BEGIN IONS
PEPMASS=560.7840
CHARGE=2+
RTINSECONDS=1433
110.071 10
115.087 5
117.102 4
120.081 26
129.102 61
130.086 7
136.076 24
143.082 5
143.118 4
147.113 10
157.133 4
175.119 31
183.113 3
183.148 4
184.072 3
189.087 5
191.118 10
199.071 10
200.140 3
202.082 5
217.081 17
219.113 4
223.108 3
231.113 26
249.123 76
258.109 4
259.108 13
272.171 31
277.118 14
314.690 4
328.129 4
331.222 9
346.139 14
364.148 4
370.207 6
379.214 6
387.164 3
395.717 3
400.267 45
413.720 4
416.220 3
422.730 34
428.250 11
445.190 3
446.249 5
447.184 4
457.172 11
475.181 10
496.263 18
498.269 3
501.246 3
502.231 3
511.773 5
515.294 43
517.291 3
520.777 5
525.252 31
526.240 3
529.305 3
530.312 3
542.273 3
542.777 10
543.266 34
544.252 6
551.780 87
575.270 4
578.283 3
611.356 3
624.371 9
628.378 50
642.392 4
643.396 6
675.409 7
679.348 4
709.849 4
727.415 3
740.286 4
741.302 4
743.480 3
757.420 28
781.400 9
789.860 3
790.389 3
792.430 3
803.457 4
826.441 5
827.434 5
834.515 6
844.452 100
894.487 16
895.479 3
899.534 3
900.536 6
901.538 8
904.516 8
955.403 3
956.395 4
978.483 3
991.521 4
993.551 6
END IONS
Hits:
#1 EFSELDKPR, probability 0.99
Modifications: none
Backbone bonds with an ion: 8 of 8
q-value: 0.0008
Source protein: Nucleolar MIF4G domain-containing protein 1 (NOM1, Q5C9Z4)
Position in protein: 769-777
Species: Homo sapiens
Neutral mass: 1119.553 Da
Termini: one end was not made by the enzyme
Matched peaks: 175.119 y1 +R, 272.171 y2 +P, 400.267 y3 +K, 515.294 y4 +D, 628.378 y5 +L, 314.690 y5(2+), 757.420 y6 +E, 379.214 y6(2+), 844.452 y7 +S, 422.730 y7(2+), 991.521 y8 +F, 496.263 y8(2+), 277.118 b2 +EF, 364.148 b3 +S, 498.269 y4-17, 611.356 y5-17, 370.207 y6-18(2+), 826.441 y7-18, 413.720 y7-18(2+), 259.108 b2-18, 346.139 b3-18, 475.181 b4-18, 249.123 a2, 551.780 p-18(2+), 189.087 int(SE-28), 199.071 int(SE-18), 217.081 int(SE), 445.190 int(SELD), 120.081 imm F

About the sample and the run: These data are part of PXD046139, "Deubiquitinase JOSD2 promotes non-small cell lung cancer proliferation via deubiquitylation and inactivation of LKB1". In terms of species, the sample is from Homo sapiens. Enzyme used for proteolysis: trypsin. Fragment spectra were generated by HCD and measured on Q Exactive Plus.